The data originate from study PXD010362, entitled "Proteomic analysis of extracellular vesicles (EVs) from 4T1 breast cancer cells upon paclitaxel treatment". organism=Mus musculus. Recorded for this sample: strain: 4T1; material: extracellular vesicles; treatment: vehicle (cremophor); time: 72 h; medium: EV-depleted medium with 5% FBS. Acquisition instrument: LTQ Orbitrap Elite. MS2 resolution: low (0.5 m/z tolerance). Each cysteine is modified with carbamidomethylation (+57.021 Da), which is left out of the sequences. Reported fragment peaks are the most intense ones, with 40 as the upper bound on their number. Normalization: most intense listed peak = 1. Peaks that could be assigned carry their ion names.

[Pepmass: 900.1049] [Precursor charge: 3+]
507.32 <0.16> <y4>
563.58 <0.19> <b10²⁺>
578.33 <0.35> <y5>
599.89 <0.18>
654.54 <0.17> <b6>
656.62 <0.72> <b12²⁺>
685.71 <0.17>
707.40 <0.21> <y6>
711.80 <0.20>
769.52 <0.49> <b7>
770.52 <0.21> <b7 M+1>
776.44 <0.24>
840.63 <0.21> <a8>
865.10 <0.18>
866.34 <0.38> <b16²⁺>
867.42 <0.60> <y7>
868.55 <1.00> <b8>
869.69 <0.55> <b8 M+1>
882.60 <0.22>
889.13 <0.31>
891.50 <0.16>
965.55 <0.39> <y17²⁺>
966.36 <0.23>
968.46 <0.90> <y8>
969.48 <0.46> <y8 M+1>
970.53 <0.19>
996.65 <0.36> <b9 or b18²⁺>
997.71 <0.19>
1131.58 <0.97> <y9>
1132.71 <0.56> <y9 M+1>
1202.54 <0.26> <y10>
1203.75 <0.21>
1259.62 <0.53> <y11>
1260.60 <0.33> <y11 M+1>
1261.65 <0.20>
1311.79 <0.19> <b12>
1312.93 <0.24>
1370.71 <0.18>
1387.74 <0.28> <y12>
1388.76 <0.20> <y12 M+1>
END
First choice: GTLIIRDVKEADQGAYTCEAMNSR
Confidence: 99%
Elemental formula: C111H184N34O40S2 | Calculated monoisotopic mass: 2697.2850 Da | Precursor mass error: +2.9 ppm | Matched intensity: 77% | Backbone bonds with an ion: 13 of 23 | Protein's organism: Mus musculus | Observed mass: 2697.293 Da | Residues whose order the peaks leave open: G1-R6, K9-E10, A11-D12, M21-R24